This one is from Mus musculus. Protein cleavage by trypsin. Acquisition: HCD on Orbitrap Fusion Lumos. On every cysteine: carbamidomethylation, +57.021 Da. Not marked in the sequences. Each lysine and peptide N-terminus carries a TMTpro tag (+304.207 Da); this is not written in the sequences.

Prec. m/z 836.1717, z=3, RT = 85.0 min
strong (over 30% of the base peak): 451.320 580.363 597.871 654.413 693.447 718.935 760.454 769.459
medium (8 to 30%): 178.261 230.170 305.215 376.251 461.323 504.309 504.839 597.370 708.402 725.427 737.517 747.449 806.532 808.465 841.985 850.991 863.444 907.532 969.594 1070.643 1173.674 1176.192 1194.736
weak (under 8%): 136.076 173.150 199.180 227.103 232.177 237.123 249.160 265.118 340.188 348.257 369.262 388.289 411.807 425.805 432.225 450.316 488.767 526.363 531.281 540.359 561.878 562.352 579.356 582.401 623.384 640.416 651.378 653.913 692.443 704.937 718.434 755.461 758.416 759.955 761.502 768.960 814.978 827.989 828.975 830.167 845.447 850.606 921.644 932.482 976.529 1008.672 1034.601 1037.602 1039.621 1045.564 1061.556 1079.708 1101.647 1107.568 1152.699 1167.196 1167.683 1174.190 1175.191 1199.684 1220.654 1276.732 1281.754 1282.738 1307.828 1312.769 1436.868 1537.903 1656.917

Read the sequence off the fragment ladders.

The neutral mass is 2505.493 Da for the 3+ precursor at m/z 836.1717.

y ladder from the C-terminus, baseline water + proton = 19.018:
y1 451.320: +432.302 = K(+304.21)
y2 580.363: +129.043 = E
y3 693.447: +113.084 = L/I
y4 806.532: +113.085 = L/I
y5 969.594: +163.062 = Y
y6 1070.643: +101.049 = T
y7 1199.684: +129.041 = E
y8 1312.769: +113.085 = L/I
y(n) 1656.917: +344.148 = an open gap
Between the last y ion and the whole peptide (MH+): 849.58 = maybe K(+304.21) + L/I, after taking off the terminal +304.21; order not shown

From the N-terminus, the b series, with one proton (1.007) as its origin:
b1 737.517: +736.510 = K(+304.21) with the terminal +304.21
b2 850.606: +113.089 = L/I
b3 921.644: +71.038 = A
b4 1008.672: +87.028 = S
b5 1079.708: +71.036 = A
b6 1194.736: +115.028 = D
b7 1307.828: +113.092 = L/I
b8 1436.868: +129.040 = E
b9 1537.903: +101.035 = T

The peptide assignment is KLASADIETYLLEK, for which the calculated mass is 2505.488 Da. Telling L from I takes more than these masses.

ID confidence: 99%
Peak identities: 451.320: y1, 580.363: y2, 693.447: y3, 806.532: y4, 969.594: y5, 1070.643: y6, 1199.684: y7, 1312.769: y8, 1656.917: y12, 737.517: b1, 369.262: b1^2, 850.606: b2, 425.805: b2^2, 921.644: b3, 461.323: b3^2, 1008.672: b4, 504.839: b4^2, 1079.708: b5, 540.359: b5^2, 1194.736: b6, 597.871: b6^2, 1307.828: b7, 654.413: b7^2, 1436.868: b8, 718.935: b8^2, 1537.903: b9, 769.459: b9^2, 850.991: b10^2, 907.532: b11^2, 562.352: y2-H2O, 760.454: b9-H2O^2, 841.985: b10-H2O^2, 830.167: prec-H2O^3, 237.123: int TY-CO, 265.118: int TY, 136.076: imm Y, 305.215: tag ion